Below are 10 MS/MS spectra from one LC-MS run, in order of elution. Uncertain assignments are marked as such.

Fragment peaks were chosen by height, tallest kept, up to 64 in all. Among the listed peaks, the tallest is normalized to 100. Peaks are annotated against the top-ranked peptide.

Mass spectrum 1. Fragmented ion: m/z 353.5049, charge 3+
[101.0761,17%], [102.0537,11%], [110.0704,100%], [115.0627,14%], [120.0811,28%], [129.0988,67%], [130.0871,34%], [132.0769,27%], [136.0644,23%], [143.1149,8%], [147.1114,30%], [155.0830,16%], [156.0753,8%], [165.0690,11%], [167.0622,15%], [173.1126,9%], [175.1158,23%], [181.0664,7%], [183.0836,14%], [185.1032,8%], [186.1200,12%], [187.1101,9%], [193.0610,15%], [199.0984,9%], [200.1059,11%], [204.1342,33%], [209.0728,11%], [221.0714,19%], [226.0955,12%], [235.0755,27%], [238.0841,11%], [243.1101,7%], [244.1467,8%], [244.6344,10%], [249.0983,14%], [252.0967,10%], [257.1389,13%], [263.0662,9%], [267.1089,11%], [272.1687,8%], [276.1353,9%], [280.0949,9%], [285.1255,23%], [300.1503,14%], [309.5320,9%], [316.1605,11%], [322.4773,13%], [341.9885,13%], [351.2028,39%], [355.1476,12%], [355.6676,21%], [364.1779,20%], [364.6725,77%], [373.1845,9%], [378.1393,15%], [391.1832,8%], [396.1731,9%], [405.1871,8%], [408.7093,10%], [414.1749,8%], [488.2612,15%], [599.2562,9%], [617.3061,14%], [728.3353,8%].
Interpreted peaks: 147.1114 is y1 +K; 204.1342 is y2 +G; 351.2028 is y3 +F; 488.2612 is y4 +H; 244.6344 is y4(2+); 617.3061 is y5 +E; 373.1845 is y6(2+) +Q; 243.1101 is b2 +NQ; 130.0871 is y1-17; 187.1101 is y2-17; 300.1503 is y5-18(2+); 728.3353 is y6-17; 364.1779 is y6-18(2+); 364.6725 is y6-17(2+); 249.0983 is int(EH-18); 267.1089 is int(EH); 414.1749 is int(EHF); 102.0537 is immonium E; 110.0704 is immonium H; 120.0811 is immonium F
Peptide call: NQAQEHFGK, 0.99
Chemical formula: C45H67N15O15 | Matched intensity: 44% | Protein: Serotransferrin (TF, P02787) | Precursor neutral mass: 1057.493 Da

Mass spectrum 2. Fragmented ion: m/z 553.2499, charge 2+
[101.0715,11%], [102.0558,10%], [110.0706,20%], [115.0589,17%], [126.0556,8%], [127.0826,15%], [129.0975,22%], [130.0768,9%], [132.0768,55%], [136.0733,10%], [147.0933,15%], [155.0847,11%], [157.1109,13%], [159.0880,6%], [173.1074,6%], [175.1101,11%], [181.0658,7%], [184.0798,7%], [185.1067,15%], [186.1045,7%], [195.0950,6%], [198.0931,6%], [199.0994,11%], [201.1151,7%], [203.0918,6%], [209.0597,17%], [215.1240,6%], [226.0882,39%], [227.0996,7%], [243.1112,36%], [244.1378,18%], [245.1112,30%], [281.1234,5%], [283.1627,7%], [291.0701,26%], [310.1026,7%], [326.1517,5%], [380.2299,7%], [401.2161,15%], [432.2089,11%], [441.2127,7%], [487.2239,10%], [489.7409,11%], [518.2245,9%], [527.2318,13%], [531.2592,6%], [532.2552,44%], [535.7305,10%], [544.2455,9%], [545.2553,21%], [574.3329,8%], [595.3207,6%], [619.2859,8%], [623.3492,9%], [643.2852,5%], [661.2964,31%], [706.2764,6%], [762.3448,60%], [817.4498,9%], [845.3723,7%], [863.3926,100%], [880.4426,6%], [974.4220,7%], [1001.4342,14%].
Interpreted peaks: 245.1112 is y2 +PE; 401.2161 is y3 +R; 532.2552 is y4 +M; 661.2964 is y5 +E; 762.3448 is y6 +T; 863.3926 is y7 +T; 243.1112 is b2 +NQ; 227.0996 is y2-18; 643.2852 is y5-18; 974.4220 is y8-17; 487.2239 is y8-18(2+); 544.2455 is parent-18(2+); 101.0715 is immonium Q; 102.0558 is immonium E
Peptide call: NQTTEMRPE, 0.99
Chemical formula: C43H72N14O18S | Matched intensity: 39% | Protein: Cornulin (CRNN, Q9UBG3) | Precursor neutral mass: 1104.485 Da

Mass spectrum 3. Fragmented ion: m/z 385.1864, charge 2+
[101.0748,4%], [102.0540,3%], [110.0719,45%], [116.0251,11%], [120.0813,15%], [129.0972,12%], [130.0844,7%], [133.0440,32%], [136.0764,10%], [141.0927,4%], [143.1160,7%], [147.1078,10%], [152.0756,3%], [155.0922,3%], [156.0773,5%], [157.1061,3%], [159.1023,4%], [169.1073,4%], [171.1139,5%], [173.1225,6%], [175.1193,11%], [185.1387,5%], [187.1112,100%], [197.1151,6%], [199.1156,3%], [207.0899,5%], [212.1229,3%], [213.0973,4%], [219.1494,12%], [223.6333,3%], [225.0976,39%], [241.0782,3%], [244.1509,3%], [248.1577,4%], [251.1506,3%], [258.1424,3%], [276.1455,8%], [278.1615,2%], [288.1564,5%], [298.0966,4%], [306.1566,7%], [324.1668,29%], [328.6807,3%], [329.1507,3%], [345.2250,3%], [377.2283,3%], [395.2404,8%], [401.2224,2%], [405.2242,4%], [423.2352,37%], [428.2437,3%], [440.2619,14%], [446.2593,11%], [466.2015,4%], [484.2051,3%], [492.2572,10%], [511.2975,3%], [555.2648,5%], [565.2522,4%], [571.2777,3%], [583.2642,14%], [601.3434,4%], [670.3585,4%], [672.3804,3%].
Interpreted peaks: 187.1112 is y2 +PA; 225.0976 is b2 +HS; 324.1668 is b3 +V; 423.2352 is b4 +V; 212.1229 is b4(2+); 583.2642 is b5 +C[Carbamidomethyl]; 207.0899 is b2-18; 306.1566 is b3-18; 405.2242 is b4-18; 565.2522 is b5-18; 395.2404 is a4; 110.0719 is immonium H; 133.0440 is immonium C(cam)
Peptide call: HSVVC[Carbamidomethyl]PA, 0.75
Precursor neutral mass: 768.358 Da

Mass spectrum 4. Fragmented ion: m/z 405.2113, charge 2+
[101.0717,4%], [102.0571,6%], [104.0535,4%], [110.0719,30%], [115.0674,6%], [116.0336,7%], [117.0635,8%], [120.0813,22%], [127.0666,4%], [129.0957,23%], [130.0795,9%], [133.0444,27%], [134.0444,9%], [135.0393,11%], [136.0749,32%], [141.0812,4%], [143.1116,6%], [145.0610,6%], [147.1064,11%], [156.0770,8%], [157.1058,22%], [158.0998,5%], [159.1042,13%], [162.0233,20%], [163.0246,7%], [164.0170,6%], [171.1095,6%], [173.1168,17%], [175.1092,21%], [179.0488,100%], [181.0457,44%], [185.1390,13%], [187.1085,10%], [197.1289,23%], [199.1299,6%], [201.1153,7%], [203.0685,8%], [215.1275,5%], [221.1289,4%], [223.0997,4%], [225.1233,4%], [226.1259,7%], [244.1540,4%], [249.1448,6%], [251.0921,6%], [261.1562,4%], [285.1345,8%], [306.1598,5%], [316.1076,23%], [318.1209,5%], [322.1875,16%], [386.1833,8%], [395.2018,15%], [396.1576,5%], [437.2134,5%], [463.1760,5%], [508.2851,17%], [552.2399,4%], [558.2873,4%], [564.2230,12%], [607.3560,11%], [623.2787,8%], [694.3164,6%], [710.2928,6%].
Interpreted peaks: 395.2018 is y3 +YGR; 508.2851 is y4 +L; 607.3560 is y5 +V; 203.0685 is b2 +SD; 136.0749 is immonium Y
Peptide call: SDVLYGR, 0.30
Precursor neutral mass: 808.408 Da

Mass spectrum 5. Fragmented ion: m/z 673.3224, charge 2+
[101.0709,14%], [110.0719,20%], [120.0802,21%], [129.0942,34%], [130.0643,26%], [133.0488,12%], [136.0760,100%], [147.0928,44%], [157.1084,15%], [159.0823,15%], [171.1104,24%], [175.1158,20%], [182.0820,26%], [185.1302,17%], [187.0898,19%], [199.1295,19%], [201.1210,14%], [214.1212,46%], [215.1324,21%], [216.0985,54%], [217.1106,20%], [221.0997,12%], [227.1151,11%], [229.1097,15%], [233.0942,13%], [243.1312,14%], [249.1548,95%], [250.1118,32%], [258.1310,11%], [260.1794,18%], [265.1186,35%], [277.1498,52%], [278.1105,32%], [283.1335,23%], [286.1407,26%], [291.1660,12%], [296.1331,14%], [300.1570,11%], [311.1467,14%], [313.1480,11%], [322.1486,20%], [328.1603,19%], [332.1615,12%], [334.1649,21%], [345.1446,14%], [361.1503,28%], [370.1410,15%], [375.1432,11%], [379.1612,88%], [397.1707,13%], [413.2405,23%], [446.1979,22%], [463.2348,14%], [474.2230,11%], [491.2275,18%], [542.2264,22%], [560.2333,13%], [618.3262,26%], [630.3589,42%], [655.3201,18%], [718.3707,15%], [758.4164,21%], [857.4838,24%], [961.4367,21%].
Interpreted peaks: 291.1660 is y3 +GSK; 618.3262 is y6 +PMV; 961.4367 is y9 +NND; 286.1407 is b3 +ADV
Peptide call: ADVVNNDPMVGSK, 0.35
Precursor neutral mass: 1344.630 Da

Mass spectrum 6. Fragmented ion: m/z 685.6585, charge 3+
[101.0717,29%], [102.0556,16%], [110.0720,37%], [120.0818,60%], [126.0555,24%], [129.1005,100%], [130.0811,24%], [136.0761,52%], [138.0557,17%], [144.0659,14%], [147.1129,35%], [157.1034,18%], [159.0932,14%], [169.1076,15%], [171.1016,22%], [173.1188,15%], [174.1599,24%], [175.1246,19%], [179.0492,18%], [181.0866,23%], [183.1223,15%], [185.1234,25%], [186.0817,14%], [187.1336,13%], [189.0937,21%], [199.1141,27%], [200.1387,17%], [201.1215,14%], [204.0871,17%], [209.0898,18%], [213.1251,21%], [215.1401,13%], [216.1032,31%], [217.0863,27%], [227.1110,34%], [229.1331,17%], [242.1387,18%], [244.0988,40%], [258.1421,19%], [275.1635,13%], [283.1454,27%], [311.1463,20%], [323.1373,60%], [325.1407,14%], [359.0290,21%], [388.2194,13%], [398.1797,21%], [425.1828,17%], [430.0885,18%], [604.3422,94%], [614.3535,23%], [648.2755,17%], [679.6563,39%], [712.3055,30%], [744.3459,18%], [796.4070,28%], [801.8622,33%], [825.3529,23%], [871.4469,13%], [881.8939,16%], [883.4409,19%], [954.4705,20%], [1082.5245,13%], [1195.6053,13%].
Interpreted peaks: 147.1129 is y1 +K; 614.3535 is y5; 871.4469 is y7 +EQ; 744.3459 is y12(2+); 801.8622 is y13(2+) +D; 129.1005 is y1-18; 258.1421 is y2-17; 209.0898 is b2-17; 323.1373 is b3-17; 648.2755 is b11-18(2+); 712.3055 is b12-18(2+); 825.3529 is b14-18(2+); 881.8939 is b15-18(2+); 101.0717 is a1; 679.6563 is parent-18(3+); 102.0556 is immonium E; 110.0720 is immonium H; 120.0818 is immonium F
Peptide call: QPNLDTC[Carbamidomethyl]AFHEQPELQK, 0.80
Precursor neutral mass: 2053.954 Da

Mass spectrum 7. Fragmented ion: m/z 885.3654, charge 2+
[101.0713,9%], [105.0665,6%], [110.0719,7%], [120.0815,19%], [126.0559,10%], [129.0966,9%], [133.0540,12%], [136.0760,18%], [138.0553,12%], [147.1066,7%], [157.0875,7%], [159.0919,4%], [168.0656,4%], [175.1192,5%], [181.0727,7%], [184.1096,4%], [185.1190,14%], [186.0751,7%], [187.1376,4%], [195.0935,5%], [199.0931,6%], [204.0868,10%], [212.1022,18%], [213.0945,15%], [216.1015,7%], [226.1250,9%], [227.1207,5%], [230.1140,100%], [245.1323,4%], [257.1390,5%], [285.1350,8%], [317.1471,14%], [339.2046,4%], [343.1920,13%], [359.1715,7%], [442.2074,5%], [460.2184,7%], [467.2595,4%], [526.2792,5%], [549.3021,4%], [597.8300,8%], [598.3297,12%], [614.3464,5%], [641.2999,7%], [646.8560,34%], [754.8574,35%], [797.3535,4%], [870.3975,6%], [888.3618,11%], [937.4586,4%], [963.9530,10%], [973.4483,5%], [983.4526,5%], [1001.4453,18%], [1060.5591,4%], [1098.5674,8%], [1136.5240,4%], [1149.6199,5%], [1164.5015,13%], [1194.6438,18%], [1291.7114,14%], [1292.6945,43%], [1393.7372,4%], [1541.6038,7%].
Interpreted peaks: 230.1140 is y2 +PN; 317.1471 is y3 +S; 285.1350 is b2 +HF; 526.2792 is b4 +IQ; 641.2999 is b5 +D; 888.3618 is b7 +SC[Carbamidomethyl]; 1001.4453 is b8 +L; 1164.5015 is b9 +Y; 212.1022 is y2-18; 983.4526 is b8-18; 257.1390 is a2; 973.4483 is a8; 1136.5240 is a9; 101.0713 is immonium Q; 110.0719 is immonium H; 120.0815 is immonium F; 136.0760 is immonium Y
Peptide call: HFIQDSC[Carbamidomethyl]LYEC[Carbamidomethyl]SPN, 0.99
Chemical formula: C75H108N20O26S2 | Matched intensity: 38% | Protein: Folate receptor gamma (FOLR3, P41439) | Precursor neutral mass: 1768.716 Da

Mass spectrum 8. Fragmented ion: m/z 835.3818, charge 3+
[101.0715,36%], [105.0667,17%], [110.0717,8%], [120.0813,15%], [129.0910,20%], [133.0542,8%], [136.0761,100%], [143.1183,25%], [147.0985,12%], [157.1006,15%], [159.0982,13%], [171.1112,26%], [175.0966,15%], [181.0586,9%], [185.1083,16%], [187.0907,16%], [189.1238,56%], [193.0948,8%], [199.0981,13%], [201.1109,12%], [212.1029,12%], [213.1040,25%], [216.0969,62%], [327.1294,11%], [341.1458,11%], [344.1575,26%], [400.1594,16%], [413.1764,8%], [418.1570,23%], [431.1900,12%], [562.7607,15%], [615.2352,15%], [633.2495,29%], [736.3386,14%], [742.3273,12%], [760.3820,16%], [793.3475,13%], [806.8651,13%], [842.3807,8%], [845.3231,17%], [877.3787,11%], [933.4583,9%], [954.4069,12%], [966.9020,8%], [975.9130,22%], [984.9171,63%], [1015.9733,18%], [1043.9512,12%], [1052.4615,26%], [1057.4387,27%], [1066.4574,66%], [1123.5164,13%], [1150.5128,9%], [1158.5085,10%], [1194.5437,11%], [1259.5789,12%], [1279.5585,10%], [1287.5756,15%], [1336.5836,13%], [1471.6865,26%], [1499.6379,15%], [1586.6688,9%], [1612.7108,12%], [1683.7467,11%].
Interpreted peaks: 189.1238 is y2 +VA; 216.0969 is b2 +SQ; 344.1575 is b3 +Q; 431.1900 is b4 +S; 633.2495 is b6 +SD; 845.3231 is b8 +PD; 1586.6688 is b14; 984.9171 is b18(2+); 1066.4574 is b19(2+) +Y; 1158.5085 is b21(2+) +LA; 327.1294 is b3-17; 413.1764 is b4-18; 615.2352 is b6-18; 975.9130 is b18-18(2+); 1057.4387 is b19-18(2+); 212.1029 is int(PN); 418.1570 is int(QSSD); 742.3273 is int(PNC[Carbamidomethyl]VDR); 101.0715 is immonium Q; 136.0761 is immonium Y
Peptide call: SQQSSDPDPNC[Carbamidomethyl]VDRPVEGYLAVA, 0.90
Chemical formula: C104H162N30O40S | Matched intensity: 50% | Protein: Lactotransferrin (LTF, P02788) | Precursor neutral mass: 2503.124 Da

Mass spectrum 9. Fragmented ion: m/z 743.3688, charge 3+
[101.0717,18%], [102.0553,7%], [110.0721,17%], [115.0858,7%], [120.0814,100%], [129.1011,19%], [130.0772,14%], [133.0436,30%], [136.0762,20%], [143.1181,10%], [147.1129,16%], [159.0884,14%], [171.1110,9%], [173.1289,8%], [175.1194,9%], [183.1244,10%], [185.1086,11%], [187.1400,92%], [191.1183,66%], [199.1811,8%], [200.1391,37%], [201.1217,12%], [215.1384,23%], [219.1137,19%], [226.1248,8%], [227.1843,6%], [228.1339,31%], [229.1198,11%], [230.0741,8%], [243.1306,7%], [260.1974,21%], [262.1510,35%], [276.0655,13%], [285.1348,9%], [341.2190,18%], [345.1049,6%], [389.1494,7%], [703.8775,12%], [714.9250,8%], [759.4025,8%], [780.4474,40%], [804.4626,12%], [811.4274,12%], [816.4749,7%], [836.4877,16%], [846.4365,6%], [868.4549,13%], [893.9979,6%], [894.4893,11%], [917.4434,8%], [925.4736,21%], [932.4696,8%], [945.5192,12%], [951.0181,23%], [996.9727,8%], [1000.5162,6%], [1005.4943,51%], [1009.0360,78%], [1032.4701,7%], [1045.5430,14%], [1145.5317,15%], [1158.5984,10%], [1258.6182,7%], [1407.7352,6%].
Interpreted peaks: 147.1129 is y1 +K; 260.1974 is y2 +L; 816.4749 is y7; 703.8775 is y12(2+); 811.4274 is y14(2+) +SQ; 925.4736 is y16(2+) +DL; 1005.4943 is y17(2+) +C[Carbamidomethyl]; 219.1137 is b2 +AF; 129.1011 is y1-18; 759.4025 is y13-17(2+); 996.9727 is y17-17(2+); 191.1183 is a2; 389.1494 is int(C[Carbamidomethyl]DL); 101.0717 is immonium Q; 102.0553 is immonium E; 120.0814 is immonium F; 133.0436 is immonium C(cam)
Peptide call: AFC[Carbamidomethyl]DLSQPQTLEELNTVLK and a sodium ion in place of a proton (+21.982 Da), position not fixed by the fragments, 0.40
Precursor neutral mass: 2227.085 Da

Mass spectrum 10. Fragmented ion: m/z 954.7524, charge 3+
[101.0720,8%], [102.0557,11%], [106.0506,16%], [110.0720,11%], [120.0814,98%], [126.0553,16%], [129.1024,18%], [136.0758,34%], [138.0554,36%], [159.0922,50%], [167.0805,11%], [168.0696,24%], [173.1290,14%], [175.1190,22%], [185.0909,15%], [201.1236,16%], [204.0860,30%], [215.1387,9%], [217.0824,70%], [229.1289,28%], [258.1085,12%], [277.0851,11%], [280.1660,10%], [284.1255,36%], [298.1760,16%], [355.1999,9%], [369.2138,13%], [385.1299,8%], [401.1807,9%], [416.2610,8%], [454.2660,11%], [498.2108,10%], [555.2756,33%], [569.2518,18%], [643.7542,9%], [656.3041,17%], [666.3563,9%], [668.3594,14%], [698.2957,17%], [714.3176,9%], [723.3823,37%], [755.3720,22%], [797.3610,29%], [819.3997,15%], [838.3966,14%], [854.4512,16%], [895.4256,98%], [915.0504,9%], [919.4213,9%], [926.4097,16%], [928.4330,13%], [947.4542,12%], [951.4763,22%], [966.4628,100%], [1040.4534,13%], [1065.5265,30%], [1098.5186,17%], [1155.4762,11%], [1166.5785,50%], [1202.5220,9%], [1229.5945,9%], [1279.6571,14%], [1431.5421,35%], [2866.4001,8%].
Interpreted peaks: 106.0506 is y1 +S; 385.1299 is b3 +SHC[Carbamidomethyl]; 498.2108 is b4 +I; 569.2518 is b5 +A; 698.2957 is b6 +E; 797.3610 is b7 +V; 926.4097 is b8 +E; 1040.4534 is b9 +N; 1155.4762 is b10 +D; 1431.5421 is b12 +EM[Oxidation]; 217.0824 is y2-18; 258.1085 is int(AAD); 280.1660 is int(LPS-18); 284.1255 is int(PAD); 298.1760 is int(LPS); 369.2138 is int(PSLA); 555.2756 is int(PSLAAD); 102.0557 is immonium E; 110.0720 is immonium H; 120.0814 is immonium F
Peptide call: SHC[Carbamidomethyl]IAEVENDEM[Oxidation]PADLPSLAADFVES, 0.90
Chemical formula: C120H184N30O47S2 | Matched intensity: 34% | Protein: Albumin (ALB, P02768) | Precursor neutral mass: 2861.235 Da

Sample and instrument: The specimen is from Homo sapiens. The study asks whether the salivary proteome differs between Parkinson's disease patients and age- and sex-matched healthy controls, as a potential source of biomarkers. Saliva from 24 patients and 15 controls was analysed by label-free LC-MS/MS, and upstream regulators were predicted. Conditions of this sample: material: saliva. Protein digestion was performed with trypsin. The instrument in this experiment was Q Exactive.